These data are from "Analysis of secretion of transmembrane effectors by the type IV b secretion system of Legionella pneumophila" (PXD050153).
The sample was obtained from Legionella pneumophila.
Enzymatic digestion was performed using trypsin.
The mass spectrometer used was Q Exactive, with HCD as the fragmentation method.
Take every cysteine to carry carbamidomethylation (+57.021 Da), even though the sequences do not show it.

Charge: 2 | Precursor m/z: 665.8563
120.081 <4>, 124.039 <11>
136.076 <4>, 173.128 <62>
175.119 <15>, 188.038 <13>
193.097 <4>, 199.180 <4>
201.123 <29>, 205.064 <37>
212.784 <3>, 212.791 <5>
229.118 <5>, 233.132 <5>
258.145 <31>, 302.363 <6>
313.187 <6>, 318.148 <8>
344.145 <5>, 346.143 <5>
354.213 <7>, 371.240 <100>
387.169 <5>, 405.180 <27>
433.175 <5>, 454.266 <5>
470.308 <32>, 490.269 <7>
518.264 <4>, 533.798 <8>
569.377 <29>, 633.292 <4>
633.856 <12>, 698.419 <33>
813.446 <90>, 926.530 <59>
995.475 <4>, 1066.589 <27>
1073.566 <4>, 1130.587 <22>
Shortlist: {"SLGM[Oxidation]IDEVVPVR": "99%"}
PTMs: oxidation on M4 | Chemical formula: C57H99N15O19S | Monoisotopic mass: 1329.6962 Da | Error: +1.4 ppm | Bond coverage: 9 of 11 | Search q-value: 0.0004
Ions assigned:
y1 175.119
y3 371.240
y4 470.308
y5 569.377
y6 698.419
y7 813.446
y8 926.530
y9 1073.566
y10 1130.587
b2 201.123
b3 258.145
b4 405.180
b5 518.264
b6 633.292
y3-17 354.213
y10-64 1066.589
b4-18 387.169
b5-64 454.266
a2 173.128
a5 490.269
precursor-64^2 633.856
int. GM[Oxidation] 205.064
int. ID 229.118
int. LGM[Oxidation] 318.148
int. DEV 344.145
int. GM[Oxidation]ID 433.175